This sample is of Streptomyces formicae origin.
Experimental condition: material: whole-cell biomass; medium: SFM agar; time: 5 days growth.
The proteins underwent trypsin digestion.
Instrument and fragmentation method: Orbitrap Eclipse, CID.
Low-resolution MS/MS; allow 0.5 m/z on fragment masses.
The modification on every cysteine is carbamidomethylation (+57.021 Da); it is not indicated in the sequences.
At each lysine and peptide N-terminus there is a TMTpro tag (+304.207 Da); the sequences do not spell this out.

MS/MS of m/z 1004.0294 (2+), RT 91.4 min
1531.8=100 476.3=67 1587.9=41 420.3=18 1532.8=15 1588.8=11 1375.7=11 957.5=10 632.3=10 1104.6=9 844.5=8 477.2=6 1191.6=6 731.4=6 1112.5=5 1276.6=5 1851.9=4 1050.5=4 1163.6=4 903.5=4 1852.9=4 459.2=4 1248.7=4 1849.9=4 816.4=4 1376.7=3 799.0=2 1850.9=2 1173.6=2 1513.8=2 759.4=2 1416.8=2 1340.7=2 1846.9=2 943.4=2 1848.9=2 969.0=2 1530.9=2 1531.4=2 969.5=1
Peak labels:
  476.3 y4
  759.4 y7 +PAD
  903.5 y9 +SG
  1050.5 y10 +F
  1163.6 y11 +L
  1276.6 y12 +L
  1375.7 y13 +V
  1587.9 y15 +PD
  420.3 b1 +D
  632.3 b3 +PD
  731.4 b4 +V
  844.5 b5 +L
  957.5 b6 +L
  1104.6 b7 +F
  1191.6 b8 +S
  1248.7 b9 +G
  1416.8 b11 +PA
  1531.8 b12 +D
  459.2 y4-17
  1173.6 b8-18
  1513.8 b12-18
  477.2 y4 isotope
  1376.7 y13 isotope
  1532.8 b12 isotope
  1588.8 y15 isotope
Best candidate: DPDVLLFSGPADPGFR
Confidence in the match: confident
Modified residues: only the fixed ones
Chemical formula: C86[13C]7H140N20[15N]2O27
Backbone bonds with an ion: 10 of 15
Organism: Streptomyces formicae
Residues whose order the peaks leave open: P2-D3, P10-A11, P13-R16